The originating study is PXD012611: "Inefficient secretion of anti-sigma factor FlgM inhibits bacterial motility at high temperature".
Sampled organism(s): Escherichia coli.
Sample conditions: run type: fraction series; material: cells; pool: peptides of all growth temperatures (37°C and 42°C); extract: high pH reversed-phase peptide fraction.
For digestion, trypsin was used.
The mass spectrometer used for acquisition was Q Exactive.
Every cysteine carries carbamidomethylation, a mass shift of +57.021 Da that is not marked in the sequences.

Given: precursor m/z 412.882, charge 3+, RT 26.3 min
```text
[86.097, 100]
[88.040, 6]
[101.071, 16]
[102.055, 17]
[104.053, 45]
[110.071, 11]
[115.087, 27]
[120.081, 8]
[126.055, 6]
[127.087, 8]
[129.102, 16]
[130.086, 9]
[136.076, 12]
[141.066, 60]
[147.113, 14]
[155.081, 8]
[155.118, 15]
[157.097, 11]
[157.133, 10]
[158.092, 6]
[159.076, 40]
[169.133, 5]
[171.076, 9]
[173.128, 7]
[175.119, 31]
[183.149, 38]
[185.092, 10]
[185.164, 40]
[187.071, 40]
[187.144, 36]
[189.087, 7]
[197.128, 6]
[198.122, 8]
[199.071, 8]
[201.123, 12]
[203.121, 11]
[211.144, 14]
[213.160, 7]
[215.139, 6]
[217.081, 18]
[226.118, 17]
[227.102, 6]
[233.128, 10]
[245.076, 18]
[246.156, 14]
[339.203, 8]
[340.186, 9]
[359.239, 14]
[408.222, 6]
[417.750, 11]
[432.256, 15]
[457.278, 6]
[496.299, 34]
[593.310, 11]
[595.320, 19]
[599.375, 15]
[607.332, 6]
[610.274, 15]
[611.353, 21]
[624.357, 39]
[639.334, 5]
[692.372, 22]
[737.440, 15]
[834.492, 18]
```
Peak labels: 86.097 (immonium L/I), 88.040 (immonium D), 101.071 (immonium Q), 102.055 (immonium E), 110.071 (immonium H), 158.092 (y1-NH3), 159.076 (a2), 175.119 (y1), 187.071 (b2), 246.156 (y2), 339.203 (internal PIQ), 359.239 (y3), 417.750 (y7^2), 496.299 (y4), 607.332 (y5-NH3), 624.357 (y5), 737.440 (y6), 834.492 (y7)
Suggested sequence: ADESPIQHLAR, very high
PTMs: none; Chemical formula: C52H85N17O18; Calculated mass: 1235.6258 Da; Intensity explained: 38%; Cleavages seen: 8 of 10; Measured neutral mass: 1235.624 Da; Stretches of unproven order: A1-D2, E3-S4